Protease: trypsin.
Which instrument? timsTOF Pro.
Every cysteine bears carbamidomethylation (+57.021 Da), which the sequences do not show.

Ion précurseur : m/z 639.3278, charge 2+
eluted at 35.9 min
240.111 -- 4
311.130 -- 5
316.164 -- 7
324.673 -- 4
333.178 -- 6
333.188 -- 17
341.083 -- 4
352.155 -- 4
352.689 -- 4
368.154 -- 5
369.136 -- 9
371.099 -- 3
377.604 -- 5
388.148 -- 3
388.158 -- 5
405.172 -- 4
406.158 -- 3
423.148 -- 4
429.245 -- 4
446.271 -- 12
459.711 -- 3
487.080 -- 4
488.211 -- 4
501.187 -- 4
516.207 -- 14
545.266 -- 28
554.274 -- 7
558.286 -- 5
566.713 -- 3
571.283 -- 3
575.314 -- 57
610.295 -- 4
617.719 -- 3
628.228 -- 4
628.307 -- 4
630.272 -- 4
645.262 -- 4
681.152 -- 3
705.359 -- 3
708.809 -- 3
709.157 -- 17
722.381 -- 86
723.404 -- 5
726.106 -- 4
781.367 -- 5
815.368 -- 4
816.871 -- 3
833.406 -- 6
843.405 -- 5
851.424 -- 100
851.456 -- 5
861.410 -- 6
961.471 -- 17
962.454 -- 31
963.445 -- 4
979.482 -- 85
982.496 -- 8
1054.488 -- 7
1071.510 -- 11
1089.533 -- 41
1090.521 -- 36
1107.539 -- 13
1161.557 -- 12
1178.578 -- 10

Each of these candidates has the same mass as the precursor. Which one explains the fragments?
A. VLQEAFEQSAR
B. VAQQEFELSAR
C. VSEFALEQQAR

VAQQEFELSAR, choice B. b and y ions with a match: 2 for A, 9 for B and 2 for C.

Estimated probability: 99%
Fragment matches:
m/z 316.164: y3-17
m/z 333.188: y3
m/z 352.689: y6-18^2
m/z 388.148: internal-EFE-18
m/z 406.158: internal-EFE
m/z 429.245: y4-17
m/z 446.271: y4
m/z 545.266: y9-18^2
m/z 554.274: y9^2
m/z 558.286: y5-17
m/z 575.314: y5
m/z 705.359: y6-17
m/z 722.381: y6
m/z 833.406: y7-18
m/z 851.424: y7
m/z 961.471: y8-18
m/z 962.454: y8-17
m/z 979.482: y8
m/z 1089.533: y9-18
m/z 1090.521: y9-17
m/z 1107.539: y9
m/z 1161.557: y10-17
m/z 1178.578: y10